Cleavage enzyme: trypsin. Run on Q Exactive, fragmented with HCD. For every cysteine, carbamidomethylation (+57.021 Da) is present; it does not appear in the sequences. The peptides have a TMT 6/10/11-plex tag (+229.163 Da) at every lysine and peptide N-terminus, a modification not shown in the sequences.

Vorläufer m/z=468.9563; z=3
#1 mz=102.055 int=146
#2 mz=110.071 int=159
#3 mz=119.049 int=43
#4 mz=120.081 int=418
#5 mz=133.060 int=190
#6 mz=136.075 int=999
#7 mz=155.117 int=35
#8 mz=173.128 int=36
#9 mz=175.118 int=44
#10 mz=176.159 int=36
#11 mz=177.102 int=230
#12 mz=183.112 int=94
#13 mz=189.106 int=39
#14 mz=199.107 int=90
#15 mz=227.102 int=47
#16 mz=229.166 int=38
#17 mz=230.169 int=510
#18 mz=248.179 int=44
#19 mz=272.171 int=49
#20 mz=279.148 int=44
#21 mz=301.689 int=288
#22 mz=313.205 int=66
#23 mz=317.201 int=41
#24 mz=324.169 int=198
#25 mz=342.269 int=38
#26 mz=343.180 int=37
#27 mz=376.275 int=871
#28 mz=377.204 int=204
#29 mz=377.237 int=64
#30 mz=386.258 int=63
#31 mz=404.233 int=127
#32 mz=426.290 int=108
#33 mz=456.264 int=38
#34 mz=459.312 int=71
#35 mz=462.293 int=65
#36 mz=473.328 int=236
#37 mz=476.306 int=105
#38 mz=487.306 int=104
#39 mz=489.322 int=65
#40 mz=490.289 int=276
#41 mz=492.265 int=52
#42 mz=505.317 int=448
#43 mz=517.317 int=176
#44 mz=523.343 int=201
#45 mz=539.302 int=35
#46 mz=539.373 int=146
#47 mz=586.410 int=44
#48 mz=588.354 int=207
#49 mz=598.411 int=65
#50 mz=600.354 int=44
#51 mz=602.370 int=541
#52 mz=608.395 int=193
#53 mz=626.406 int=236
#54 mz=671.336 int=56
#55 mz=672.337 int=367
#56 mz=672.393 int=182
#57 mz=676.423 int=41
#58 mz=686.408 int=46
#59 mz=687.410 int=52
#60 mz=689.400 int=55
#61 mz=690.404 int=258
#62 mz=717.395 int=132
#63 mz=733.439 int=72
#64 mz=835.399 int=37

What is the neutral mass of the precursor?
1403.847 Da, i.e. (m/z − 1.00728) × 3.

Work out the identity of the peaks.
y1 +K 376.275
y2 +E 505.317
y3 +P 602.370
y3^2+ 301.689
b1 +M(+15.99) 377.204
b2 +L 490.289
b4 +LS 690.404
y2-H2O 487.306
b2-CH4SO 426.290
b3-CH4SO 539.373
b4-CH4SO 626.406
b4-H2O 672.393
a2 462.293
imm(E) 102.055
cleaved tag 230.169

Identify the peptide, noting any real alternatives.
M(+15.99)LLSLPEK
Match probability: 99%
Could also be: n/a

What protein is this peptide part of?
Cell cycle and apoptosis regulator protein 2 (CCAR2, Q8N163), residues 559 to 566.

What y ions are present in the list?
y1, y2 and y3.